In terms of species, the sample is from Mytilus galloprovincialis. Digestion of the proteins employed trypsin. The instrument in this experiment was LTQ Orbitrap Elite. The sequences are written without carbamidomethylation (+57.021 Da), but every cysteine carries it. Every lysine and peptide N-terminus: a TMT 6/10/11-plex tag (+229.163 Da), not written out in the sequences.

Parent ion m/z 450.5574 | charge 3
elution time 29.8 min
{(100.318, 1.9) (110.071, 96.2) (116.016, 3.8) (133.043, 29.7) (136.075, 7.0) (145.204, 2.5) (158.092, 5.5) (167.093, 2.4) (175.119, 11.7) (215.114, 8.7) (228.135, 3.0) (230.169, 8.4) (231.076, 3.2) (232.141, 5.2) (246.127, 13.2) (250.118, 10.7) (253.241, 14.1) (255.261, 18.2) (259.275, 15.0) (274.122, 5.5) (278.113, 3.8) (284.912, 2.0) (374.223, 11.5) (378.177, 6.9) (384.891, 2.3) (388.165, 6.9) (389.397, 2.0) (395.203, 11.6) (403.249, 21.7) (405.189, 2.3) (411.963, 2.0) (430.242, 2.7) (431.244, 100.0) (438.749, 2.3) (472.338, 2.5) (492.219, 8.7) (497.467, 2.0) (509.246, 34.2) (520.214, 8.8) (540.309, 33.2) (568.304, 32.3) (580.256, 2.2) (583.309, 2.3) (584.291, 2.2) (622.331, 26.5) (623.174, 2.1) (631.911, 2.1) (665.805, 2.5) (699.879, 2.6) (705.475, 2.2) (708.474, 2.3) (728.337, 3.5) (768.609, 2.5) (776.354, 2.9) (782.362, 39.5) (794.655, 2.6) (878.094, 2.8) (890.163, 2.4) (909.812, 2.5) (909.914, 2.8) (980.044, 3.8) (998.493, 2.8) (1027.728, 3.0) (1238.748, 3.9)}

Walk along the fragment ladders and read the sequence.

The precursor is at m/z 450.5574, its charge is 3+, and its neutral mass is 1348.650 Da.

Series: y; read from: C-terminus; start: water plus a proton (19.018):
y1 175.119: +156.101 = R
y2 232.141: +57.022 = G
y3 395.203: +163.062 = Y
y4 509.246: +114.043 = N
y5 622.331: +113.085 = L/I
y6 782.362: +160.031 = C(+57.02)
The whole peptide (MH+) lies 567.30 above the last y ion, matching unidentified residues

b series | from N-terminus | start H+ (1.007):
b2 374.223: +373.216 = maybe G + S, after taking off the terminal +229.16; order not shown
b3 431.244: +57.021 = G
b4 568.304: +137.060 = H
b5 728.337: +160.033 = C(+57.02)

So far the sequence reads <373.216>GHCLNYGR, with masses in place of the unread parts. Each L may be isoleucine.

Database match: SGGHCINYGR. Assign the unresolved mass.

- [+229.1629]-SG: calculated 373.216, observed 373.216
The whole peptide comes to 1348.651 Da, against 1348.650 measured.

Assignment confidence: near certain, 99%
Fragment ions: {"431.244": "b3", "110.071": "immonium H", "782.362": "y6", "509.246": "y4", "540.309": "a4", "568.304": "b4", "133.043": "immonium C(cam)", "622.331": "y5", "403.249": "a3", "246.127": "int CI-CO", "175.119": "y1", "395.203": "y3", "374.223": "b2", "250.118": "int NY-CO", "492.219": "y4-NH3", "215.114": "y2-NH3", "230.169": "intact tag", "136.075": "immonium Y", "388.165": "int CIN", "378.177": "y3-NH3", "158.092": "y1-NH3", "274.122": "int CI", "232.141": "y2", "278.113": "int NY", "728.337": "b5", "228.135": "int IN"}